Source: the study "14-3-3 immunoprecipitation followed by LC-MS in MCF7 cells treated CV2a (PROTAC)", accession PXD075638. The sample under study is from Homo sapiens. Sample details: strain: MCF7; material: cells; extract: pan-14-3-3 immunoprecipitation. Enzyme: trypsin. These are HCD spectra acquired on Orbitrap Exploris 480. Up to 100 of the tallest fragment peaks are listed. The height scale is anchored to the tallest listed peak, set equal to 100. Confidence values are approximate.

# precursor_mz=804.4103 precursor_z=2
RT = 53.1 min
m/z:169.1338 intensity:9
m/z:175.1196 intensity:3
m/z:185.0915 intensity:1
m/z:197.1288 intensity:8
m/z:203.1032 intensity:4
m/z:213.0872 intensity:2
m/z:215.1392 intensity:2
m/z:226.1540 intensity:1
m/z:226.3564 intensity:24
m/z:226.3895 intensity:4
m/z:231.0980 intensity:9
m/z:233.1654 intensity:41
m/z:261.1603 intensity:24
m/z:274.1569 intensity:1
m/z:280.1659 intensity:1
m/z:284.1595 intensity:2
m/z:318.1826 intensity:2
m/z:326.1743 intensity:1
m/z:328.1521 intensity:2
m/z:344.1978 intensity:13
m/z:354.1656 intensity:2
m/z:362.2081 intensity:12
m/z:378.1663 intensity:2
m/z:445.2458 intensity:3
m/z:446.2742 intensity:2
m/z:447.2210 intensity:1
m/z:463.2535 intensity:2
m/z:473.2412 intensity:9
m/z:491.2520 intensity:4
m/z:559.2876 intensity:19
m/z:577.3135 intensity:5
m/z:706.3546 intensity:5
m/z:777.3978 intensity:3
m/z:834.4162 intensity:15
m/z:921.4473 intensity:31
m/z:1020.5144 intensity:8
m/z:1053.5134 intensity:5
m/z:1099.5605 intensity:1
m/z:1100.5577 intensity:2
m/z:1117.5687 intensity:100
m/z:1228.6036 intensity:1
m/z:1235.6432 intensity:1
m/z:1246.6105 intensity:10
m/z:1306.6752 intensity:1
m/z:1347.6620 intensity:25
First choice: FITEPVSGAEMGTLR
Estimated probability: 0.99
Monoisotopic mass: 1606.8025 Da | Share of listed intensity explained: 89% | Backbone bonds with an ion: 11 of 14 | From protein: Cingulin (CGN, Q9P2M7) | Protein's organism: Homo sapiens | Neutral mass: 1606.806 Da | Order not fixed by the main ion series: F1-I2, G12-L14
Fragment annotation:
169.1338  internal-PV-CO
175.1196  y1
197.1288  internal-PV
203.1032  internal-TE-CO
213.0872  internal-TE-H2O
215.1392  internal-IT
231.0980  internal-TE
233.1654  a2
261.1603  b2
284.1595  internal-PVS
326.1743  internal-EPV
328.1521  internal-TEP
344.1978  b3-H2O
362.2081  b3
446.2742  y4
463.2535  a4
473.2412  b4-H2O
491.2520  b4
559.2876  y11++
577.3135  y5
706.3546  y6
777.3978  y7
834.4162  y8
921.4473  y9
1020.5144  y10
1099.5605  y11-H2O
1100.5577  y11-H2O 13C
1117.5687  y11
1228.6036  y12-H2O
1246.6105  y12
1347.6620  y13